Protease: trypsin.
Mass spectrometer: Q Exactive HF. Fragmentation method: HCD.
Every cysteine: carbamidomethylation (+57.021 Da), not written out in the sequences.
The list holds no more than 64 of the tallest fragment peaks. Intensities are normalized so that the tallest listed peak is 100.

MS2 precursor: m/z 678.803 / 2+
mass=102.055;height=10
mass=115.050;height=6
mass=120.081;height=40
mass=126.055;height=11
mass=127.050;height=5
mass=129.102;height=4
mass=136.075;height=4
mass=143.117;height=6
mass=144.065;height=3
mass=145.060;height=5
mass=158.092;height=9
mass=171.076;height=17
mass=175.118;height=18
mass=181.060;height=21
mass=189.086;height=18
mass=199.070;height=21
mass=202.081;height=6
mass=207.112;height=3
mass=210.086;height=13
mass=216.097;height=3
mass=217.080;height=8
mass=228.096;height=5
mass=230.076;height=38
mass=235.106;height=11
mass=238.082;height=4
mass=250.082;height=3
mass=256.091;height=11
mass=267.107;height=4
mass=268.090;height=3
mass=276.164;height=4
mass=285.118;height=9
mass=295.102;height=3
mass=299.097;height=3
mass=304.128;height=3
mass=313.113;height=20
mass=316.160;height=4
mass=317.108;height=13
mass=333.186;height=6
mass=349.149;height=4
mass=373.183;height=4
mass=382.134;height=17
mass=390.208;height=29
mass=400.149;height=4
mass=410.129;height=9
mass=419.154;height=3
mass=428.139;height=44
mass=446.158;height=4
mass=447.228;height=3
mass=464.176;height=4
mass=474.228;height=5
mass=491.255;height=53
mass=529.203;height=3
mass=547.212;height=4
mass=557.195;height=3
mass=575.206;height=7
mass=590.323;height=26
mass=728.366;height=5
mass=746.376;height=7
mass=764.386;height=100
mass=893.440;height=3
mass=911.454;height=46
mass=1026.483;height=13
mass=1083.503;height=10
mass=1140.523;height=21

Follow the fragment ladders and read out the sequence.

Converting the precursor at m/z 678.803 (2+) to neutral mass gives 1355.591 Da.

Starting from water plus a proton (19.018), the y series reads from the C-terminus:
y1 175.118: +156.100 = R
y2 276.164: +101.046 = T
y3 333.186: +57.022 = G
y4 390.208: +57.022 = G
y5 491.255: +101.047 = T
y6 590.323: +99.068 = V
y8 764.386: +174.063 = a gap consistent with S + S
y9 911.454: +147.068 = F
y10 1026.483: +115.029 = D
y11 1083.503: +57.020 = G
y12 1140.523: +57.020 = G
The whole peptide (MH+) lies 216.08 above the last y ion, matching possibly D + T, or E + S (order not shown)

From these steps alone: <216.08>GGDF<174.063>VTGGTR.

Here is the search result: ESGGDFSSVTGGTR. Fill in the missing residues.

Gap 216.08 -> ES (216.075)
Gap 174.063 -> SS (174.064)
Peptide mass: 1355.595 Da (calculated).

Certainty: confident
Matched peaks:
102.055 → a1
115.050 → int. GG
120.081 → imm(F)
127.050 → int. SG-H2O
145.060 → int. SG
158.092 → y1-NH3
175.118 → y1
189.086 → a2
199.070 → b2-H2O
202.081 → int. SGG
207.112 → int. FS-CO
216.097 → int. TGG
217.080 → b2
230.076 → int. GGD
235.106 → int. FS
256.091 → b3-H2O
276.164 → y2
313.113 → b4-H2O
316.160 → y3-NH3
317.108 → int. SGGD
333.186 → y3
373.183 → y4-NH3
390.208 → y4
428.139 → b5-H2O
447.228 → y9-H2O++
474.228 → y5-NH3
491.255 → y5
575.206 → b6-H2O
590.323 → y6
746.376 → y8-H2O
764.386 → y8
893.440 → y9-H2O
911.454 → y9
1026.483 → y10
1083.503 → y11
1140.523 → y12